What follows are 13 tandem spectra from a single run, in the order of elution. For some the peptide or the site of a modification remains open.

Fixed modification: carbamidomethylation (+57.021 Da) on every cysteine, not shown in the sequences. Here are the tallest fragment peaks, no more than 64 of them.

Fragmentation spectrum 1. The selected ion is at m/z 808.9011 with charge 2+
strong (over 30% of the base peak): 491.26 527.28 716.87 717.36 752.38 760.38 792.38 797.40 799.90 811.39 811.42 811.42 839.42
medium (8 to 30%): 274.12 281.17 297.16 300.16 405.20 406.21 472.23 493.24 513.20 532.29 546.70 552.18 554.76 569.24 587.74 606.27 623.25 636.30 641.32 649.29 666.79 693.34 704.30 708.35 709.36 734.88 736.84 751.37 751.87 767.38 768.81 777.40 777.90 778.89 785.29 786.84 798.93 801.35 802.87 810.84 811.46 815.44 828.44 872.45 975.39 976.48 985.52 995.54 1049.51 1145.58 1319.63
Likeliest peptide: PSITQNHSLSFSGGGK (fair)
Identified fragments: y5 (405.20); b5 (527.28); b6 (641.32); y14-NH3++ (708.35); y14++ (716.87); y15-H2O++ (751.37); y15-NH3++ (751.87); y8 (752.38); y15++ (760.38); precursor-H2O++ (799.90); y9 (839.42); y10 (976.48); y13 (1319.63)

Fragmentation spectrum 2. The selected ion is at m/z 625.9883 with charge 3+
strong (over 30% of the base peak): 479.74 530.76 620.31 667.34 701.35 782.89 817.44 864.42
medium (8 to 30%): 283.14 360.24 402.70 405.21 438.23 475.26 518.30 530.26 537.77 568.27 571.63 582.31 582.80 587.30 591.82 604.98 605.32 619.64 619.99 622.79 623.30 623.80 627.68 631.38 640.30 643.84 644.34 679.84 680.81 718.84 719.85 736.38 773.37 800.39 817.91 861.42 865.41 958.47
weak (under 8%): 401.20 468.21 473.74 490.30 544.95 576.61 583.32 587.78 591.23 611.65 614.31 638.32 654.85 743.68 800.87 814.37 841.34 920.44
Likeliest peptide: [+26.0157]-KSYIIADTPGHVEYTR (speculative)
Identified fragments: internal IADT (401.20); y6++ (402.70); b3 (405.21); y8++ (479.74); a4 (490.30); b4 (518.30); y9++ (530.26); y9++ M+1 (530.76); y4 (568.27); y10++ (587.78); b11++ (605.32); precursor-H2O+++ (619.99); precursor-NH3+++ (620.31); y11++ (623.30); b5 (631.38); b12++ (654.85); y5 (667.34); y12++ (679.84); y13++ (736.38); b7 (817.44); y14++ (817.91); y7 (861.42); y8 (958.47)

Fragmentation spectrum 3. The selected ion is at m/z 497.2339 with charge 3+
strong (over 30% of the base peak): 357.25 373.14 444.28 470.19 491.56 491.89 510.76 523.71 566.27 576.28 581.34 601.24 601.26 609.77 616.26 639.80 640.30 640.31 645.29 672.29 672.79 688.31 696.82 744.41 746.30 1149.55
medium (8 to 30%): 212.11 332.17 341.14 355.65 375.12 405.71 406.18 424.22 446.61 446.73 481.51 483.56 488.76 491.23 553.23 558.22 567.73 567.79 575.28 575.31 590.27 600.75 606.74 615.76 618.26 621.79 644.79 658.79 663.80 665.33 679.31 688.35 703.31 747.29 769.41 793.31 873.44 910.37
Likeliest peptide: PNEEFEYHSPLK (firm)
Elemental formula: C68H96N16O22 | Precursor mass error: -5.8 ppm | Cleavages seen: 11 of 11
Identified fragments: b3 (341.14); y3 (357.25); y4 (444.28); b4 (470.19); precursor-H2O+++ (491.23); precursor-NH3+++ (491.56); precursor-NH3+++ M+1 (491.89); y8++ (510.76); b8++ (523.71); b9-H2O++ (558.22); y9-H2O++ (566.27); y9++ (575.28); y5 (581.34); b10-H2O++ (606.74); b10++ (615.76); y10++ (639.80); y10++ M+1 (640.30); y10++ M+1 (640.31); b11++ (672.29); y11-NH3++ (688.31); y11++ (696.82); y6 (744.41); b6 (746.30); y7 (873.44); y9 (1149.55)

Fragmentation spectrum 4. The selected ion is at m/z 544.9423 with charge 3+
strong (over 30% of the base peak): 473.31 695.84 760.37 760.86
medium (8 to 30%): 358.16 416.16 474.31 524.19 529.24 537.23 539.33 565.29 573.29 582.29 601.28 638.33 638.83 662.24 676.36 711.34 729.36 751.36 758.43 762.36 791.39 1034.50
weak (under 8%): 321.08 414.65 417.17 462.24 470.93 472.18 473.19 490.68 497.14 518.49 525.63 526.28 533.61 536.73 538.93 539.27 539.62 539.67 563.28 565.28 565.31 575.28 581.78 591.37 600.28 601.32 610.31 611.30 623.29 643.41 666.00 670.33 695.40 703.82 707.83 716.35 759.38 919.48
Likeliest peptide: IEDLQN[+0.9840]KDLTWEK (fair); or IEDLQ[+0.9840]NKDLTWEK (speculative)
Identified fragments for the first candidate: b3 (358.16); y3 (462.24); precursor-H2O+++ (538.93); precursor-NH3+++ (539.27); y4 (563.28); y9-NH3++ (573.29); y9++ (581.78); y10++ (638.33); b11-H2O++ (670.33); y5 (676.36); y11++ (695.84); y12-H2O++ (751.36); y12++ (760.37); y12++ M+1 (760.86); y6 (791.39); y7 (919.48); y8 (1034.50)

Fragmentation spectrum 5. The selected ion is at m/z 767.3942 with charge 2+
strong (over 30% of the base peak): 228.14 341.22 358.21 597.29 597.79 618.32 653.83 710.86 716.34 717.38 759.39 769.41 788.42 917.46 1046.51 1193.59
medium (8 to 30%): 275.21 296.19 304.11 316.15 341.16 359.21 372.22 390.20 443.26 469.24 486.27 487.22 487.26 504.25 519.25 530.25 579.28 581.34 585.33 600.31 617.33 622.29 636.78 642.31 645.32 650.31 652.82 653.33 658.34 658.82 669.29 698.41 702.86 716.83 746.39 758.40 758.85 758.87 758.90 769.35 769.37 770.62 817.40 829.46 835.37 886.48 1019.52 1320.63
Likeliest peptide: INIFEEAVNNN[+0.9840]KK (tentative); or INIFEEAVNN[+0.9840]NKK (speculative); or INIFEEAVN[+0.9840]NNKK (speculative)
Identified fragments for the first candidate: b2 (228.14); y2 (275.21); b3 (341.22); y3-H2O (372.22); internal IFE (390.20); internal IFEE (519.25); y10++ (597.29); y10++ M+1 (597.79); b5-NH3 (600.31); b5 (617.33); y5 (618.32); y11-NH3++ (645.32); y11++ (653.83); y12++ (710.86); y6 (717.38); precursor-H2O++ (758.40); precursor-NH3++ (758.90); y7 (788.42); b7 (817.40); y8 (917.46); y9 (1046.51); y10 (1193.59)

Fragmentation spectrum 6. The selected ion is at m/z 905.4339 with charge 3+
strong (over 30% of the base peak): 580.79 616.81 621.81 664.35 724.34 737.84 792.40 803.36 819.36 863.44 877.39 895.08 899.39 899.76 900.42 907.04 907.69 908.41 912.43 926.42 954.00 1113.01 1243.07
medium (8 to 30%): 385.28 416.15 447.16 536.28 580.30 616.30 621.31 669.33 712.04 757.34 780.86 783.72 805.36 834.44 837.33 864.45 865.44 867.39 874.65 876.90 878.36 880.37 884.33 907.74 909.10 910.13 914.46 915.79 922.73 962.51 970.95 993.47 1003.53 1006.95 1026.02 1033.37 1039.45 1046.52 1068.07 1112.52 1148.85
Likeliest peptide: FIETPKQDEAAN[+0.9840]EMFVAQQNFQK (fair); or FIETPKQ[+0.9840]DEAANEMFVAQQNFQK (speculative)
Identified fragments for the first candidate: internal AN[+0.9840]EM (447.16); y4 (536.28); y5 (664.35); b13++ (737.84); y6 (792.40); b14++ (803.36); y14-NH3++ (805.36); y7 (863.44); b15++ (876.90); precursor-NH3+++ (899.76); b16++ (926.42); y8 (962.51); y19++ (1112.52); y19++ M+1 (1113.01)

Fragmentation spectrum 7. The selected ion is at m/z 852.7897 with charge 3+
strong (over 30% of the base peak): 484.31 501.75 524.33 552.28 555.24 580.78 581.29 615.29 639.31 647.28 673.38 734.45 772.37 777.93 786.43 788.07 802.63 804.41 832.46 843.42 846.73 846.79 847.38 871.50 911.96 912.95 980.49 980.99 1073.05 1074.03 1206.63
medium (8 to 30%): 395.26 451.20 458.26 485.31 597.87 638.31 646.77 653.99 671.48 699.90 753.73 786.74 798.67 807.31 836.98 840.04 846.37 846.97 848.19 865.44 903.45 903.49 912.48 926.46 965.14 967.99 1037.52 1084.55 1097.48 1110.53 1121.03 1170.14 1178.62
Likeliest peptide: TVVLAIHHPLLSN[+0.9840]GTHGGQFSLEK (good)
Elemental formula: C115H182N32O34 | Precursor mass error: -0.9 ppm | Cleavages seen: 13 of 23
Identified fragments: y4-H2O (458.26); b5 (484.31); y9++ (501.75); y10++ (552.28); y11++ (580.78); b11++ (597.87); y12++ (638.31); b7 (734.45); b15++ (777.93); y16++ (843.42); precursor-H2O+++ (846.79); y8 (865.44); b8 (871.50); y17-NH3++ (903.45); b18++ (903.49); y17++ (911.96); y18++ (980.49); b21++ (1084.55); y22++ (1178.62)

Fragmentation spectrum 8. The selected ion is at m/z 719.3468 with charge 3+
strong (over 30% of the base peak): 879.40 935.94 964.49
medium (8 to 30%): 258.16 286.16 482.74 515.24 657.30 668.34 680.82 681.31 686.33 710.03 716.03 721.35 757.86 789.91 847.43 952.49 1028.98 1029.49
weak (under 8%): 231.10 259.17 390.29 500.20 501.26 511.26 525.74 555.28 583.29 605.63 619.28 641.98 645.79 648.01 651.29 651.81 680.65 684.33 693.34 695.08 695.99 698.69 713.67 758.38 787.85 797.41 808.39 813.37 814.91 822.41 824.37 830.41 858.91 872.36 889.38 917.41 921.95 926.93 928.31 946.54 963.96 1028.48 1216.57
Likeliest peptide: VWIN[+0.9840]QYHSYPAGAPFGGYK (fair); or VWINQ[+0.9840]YHSYPAGAPFGGYK (speculative)
Identified fragments for the first candidate: a2 (258.16); b2 (286.16); y10++ (482.74); b8++ (515.24); y6 (668.34); b11++ (680.82); precursor-NH3+++ (713.67); y14++ (757.86); y15-NH3++ (813.37); y16++ (879.40); y17-H2O++ (926.93); y17++ (935.94); y10 (964.49); y18++ (1028.98); b8 (1029.49)

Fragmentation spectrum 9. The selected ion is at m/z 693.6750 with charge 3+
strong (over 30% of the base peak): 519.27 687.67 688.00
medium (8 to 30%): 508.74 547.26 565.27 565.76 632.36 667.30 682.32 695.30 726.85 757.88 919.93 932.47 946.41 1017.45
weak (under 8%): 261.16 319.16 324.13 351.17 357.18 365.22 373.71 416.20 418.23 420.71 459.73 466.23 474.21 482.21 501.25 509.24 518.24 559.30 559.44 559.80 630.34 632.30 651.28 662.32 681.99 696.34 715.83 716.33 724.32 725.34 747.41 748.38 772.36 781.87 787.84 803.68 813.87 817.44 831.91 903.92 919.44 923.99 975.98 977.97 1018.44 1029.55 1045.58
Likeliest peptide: QLN[+0.9840]AHPWDALDANLTVGDK (good)
Elemental formula: C91H139N25O31 | Precursor mass error: -1.8 ppm | Cleavages seen: 13 of 18
Identified fragments: y3 (319.16); b3 (357.18); y7++ (373.71); b7-NH3++ (416.20); y4 (418.23); b8++ (482.21); b9-H2O++ (508.74); y5 (519.27); b5-H2O (547.26); b5 (565.27); b10-NH3++ (565.76); y6 (632.36); b6 (662.32); b12++ (667.30); precursor-H2O+++ (687.67); precursor-NH3+++ (688.00); b13-NH3++ (715.83); b13-NH3++ M+1 (716.33); b13++ (724.32); y14++ (757.88); b14-NH3++ (772.36); y8 (817.44); y17++ (919.44); y9 (932.47); b8-NH3 (946.41); y18++ (975.98); b9-NH3 (1017.45)

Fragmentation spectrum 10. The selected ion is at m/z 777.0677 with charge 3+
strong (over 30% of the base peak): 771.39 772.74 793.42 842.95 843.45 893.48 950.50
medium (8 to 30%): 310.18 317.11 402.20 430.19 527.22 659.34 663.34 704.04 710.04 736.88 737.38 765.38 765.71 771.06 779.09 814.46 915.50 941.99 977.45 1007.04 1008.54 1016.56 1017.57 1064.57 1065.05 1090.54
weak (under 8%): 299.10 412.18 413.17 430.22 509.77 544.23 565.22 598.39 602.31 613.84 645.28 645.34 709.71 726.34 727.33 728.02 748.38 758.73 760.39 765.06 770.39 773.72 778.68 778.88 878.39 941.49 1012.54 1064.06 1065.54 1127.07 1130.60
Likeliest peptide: SN[+0.9840]NLNTVIFQIRPTADAYYK (fair); or SNN[+0.9840]LNTVIFQIRPTADAYYK (speculative)
Identified fragments for the first candidate: y2 (310.18); b3 (317.11); a4 (402.20); b4-H2O (412.18); b4-NH3 (413.17); b4 (430.19); b5 (544.23); b6 (645.28); y11++ (663.34); y18+++ (709.71); b7-H2O (726.34); b7-NH3 (727.33); y12++ (736.88); y12++ M+1 (737.38); precursor-H2O+++ (771.06); precursor-NH3+++ (771.39); y13++ (793.42); y14++ (842.95); y14++ M+1 (843.45); y16-H2O++ (941.49); y16-NH3++ (941.99); y16++ (950.50); y17++ (1007.04); y18++ (1064.06); y18++ M+1 (1064.57)

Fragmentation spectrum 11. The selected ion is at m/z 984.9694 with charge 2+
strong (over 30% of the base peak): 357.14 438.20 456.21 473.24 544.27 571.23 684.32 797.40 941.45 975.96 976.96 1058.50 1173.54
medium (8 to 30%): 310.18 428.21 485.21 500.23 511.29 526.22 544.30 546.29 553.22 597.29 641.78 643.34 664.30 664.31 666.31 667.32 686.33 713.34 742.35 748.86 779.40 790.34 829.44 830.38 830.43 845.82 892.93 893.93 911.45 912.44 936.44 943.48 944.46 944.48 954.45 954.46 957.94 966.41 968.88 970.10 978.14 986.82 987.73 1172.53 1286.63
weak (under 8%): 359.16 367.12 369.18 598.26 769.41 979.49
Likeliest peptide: SPGDVDLLNNN[+0.9840]WVAYYK (fair); or SPGDVDLLNN[+0.9840]NWVAYYK (speculative)
Identified fragments for the first candidate: y2 (310.18); b4 (357.14); internal PGDV (369.18); a5 (428.21); b5-H2O (438.20); b5 (456.21); y3 (473.24); y4 (544.27); b6-H2O (553.22); b6 (571.23); internal PGDVDL (597.29); y5 (643.34); b7-H2O (666.31); b7 (684.32); y12-NH3++ (748.86); a8 (769.41); b8-H2O (779.40); b8 (797.40); y6 (829.44); y15++ (892.93); b9 (911.45); y16++ (941.45); y7 (944.46); precursor-H2O++ (975.96); y8 (1058.50); y9 (1172.53); y9 M+1 (1173.54)

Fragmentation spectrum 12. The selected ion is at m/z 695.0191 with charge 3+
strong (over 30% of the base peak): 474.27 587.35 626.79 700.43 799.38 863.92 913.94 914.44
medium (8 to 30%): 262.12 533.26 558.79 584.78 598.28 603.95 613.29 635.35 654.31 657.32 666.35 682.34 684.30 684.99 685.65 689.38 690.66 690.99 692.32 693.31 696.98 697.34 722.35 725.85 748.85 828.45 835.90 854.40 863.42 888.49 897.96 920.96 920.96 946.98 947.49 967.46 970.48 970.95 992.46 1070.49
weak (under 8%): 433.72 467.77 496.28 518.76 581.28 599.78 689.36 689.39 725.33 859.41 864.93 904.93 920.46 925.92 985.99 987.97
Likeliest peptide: LEGIWHSGSPMGMIIN[+0.9840]AIR (good)
Elemental formula: C92H147N25O26S2 | Precursor mass error: -1.7 ppm | Cleavages seen: 9 of 18
Identified fragments: y4 (474.27); y10++ (558.79); y5 (587.35); b11++ (598.28); b12++ (626.79); y18+++ (657.32); b13++ (692.32); y6 (700.43); b14++ (748.85); y15++ (835.90); b16-NH3++ (854.40); y8 (888.49); y17++ (920.96); b9 (967.46)

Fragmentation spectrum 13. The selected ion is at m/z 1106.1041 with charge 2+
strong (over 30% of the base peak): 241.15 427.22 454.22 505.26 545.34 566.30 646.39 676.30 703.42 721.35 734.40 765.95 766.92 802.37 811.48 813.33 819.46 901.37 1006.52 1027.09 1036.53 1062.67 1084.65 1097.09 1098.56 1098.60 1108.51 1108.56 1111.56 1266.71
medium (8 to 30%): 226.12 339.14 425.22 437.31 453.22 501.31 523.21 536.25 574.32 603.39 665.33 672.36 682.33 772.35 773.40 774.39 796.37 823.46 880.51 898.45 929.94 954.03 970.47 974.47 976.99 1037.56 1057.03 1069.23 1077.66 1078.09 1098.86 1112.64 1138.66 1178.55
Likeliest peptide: GTFFIN[+0.9840]DKLNITLSTLGSIR (speculative)
Identified fragments: a4 (425.22); b4 (453.22); y5 (545.34); b5 (566.30); y6 (646.39); y14++ (765.95); b7 (796.37); y15++ (823.46); precursor-H2O++ (1097.09)

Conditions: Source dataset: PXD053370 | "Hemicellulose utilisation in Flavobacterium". organism=Flavobacterium sp. F52. The sample: strain: DSM2064 (UW101); material: whole cells; medium: minimal A medium with xyloglucan. The protease here was trypsin. The peptides were measured on Orbitrap Fusion.